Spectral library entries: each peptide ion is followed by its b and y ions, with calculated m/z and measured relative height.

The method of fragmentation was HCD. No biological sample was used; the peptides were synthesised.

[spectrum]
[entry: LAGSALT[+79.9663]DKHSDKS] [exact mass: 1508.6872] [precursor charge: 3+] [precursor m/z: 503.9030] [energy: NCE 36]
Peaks
> (106.050,7) "y1+"
> (185.128,100) "b2+"
> (234.145,57) "y2+"
> (242.150,22) "b3+"
> (287.135,34) "y5++"
> (329.182,12) "b4+"
> (349.172,24) "y3+"
> (400.219,8) "b5+"
> (436.204,43) "y4+"
> (469.223,12) "b9++"
> (573.263,81) "y5+"
> (663.290,13) "y12++"
> (698.809,9) "y13++"
> (701.358,51) "y6+"
> (816.385,44) "y7+"

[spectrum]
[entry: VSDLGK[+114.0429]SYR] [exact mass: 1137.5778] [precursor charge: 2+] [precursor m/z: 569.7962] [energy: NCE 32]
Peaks
> (175.119,7) "y1+"
> (187.108,16) "b2+"
> (302.135,35) "b3+"
> (334.180,2) "y4++"
> (338.182,6) "y2+"
> (362.690,5) "y5++"
> (415.219,2) "b4+"
> (419.233,14) "y6++"
> (425.214,25) "y3+"
> (476.746,7) "y7++"
> (482.740,1) "b8++"
> (520.262,17) "y8++"
> (667.352,18) "y4+"
> (714.378,2) "b6+"
> (724.374,100) "y5+"
> (837.458,36) "y6+"
> (952.485,47) "y7+"
> (1039.517,46) "y8+"

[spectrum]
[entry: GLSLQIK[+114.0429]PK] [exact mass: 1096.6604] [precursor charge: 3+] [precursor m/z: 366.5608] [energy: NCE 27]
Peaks
> (147.113,12) "y1+"
> (171.113,27) "b2+"
> (243.655,2) "y3++"
> (244.166,100) "y2+"
> (258.145,9) "b3+"
> (364.227,7) "y5++"
> (371.229,3) "b4+"
> (420.769,3) "y6++"
> (486.303,54) "y3+"
> (499.287,4) "b5+"
> (599.388,51) "y4+"
> (727.446,47) "y5+"

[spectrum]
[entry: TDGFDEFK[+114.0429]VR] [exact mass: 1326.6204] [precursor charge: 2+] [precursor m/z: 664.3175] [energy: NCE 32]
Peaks
> (175.119,20) "y1+"
> (217.082,31) "b2+"
> (274.103,30) "b3+"
> (274.187,12) "y2+"
> (421.172,4) "b4+"
> (454.235,3) "y6++"
> (516.325,21) "y3+"
> (527.769,3) "y7++"
> (536.199,3) "b5+"
> (556.280,5) "y8++"
> (663.394,45) "y4+"
> (792.436,42) "y5+"
> (907.463,100) "y6+"
> (1054.532,20) "y7+"
> (1111.553,48) "y8+"
> (1226.580,6) "y9+"

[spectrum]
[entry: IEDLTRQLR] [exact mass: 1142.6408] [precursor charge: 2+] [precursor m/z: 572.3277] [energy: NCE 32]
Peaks
> (175.119,38) "y1+"
> (243.134,12) "b2+"
> (358.161,12) "b3+"
> (393.751,100) "y6++"
> (451.264,62) "y7++"
> (969.536,12) "b8+"